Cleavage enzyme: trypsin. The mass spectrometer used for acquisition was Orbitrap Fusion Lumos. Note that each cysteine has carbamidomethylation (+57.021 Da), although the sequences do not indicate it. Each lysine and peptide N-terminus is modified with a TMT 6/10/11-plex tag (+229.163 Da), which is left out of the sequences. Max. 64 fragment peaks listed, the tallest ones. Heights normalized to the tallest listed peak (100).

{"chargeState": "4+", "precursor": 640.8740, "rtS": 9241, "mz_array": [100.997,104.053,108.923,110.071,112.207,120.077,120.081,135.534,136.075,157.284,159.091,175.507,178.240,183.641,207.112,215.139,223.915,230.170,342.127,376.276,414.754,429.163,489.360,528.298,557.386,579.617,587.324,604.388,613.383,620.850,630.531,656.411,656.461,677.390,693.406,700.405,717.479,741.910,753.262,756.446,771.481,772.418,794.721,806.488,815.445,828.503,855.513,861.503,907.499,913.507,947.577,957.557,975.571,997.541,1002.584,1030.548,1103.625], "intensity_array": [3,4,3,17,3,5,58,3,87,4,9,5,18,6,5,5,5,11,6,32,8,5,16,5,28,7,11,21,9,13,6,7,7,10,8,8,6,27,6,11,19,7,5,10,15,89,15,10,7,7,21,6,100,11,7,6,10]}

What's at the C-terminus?
Lysine, symbol K.

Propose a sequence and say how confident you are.
VLFTGNLEHLEFITLDIK
Match probability: 99%

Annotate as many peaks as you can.
110.071 immonium H, 120.081 immonium F, 230.170 intact tag, 376.276 y1, 489.360 y2, 604.388 y3, 620.850 b9++, 677.390 b10++, 717.479 y4, 741.910 b11++, 815.445 b12++, 861.503 b6, 913.507 b14-H2O++, 957.557 b7-NH3, 1103.625 b8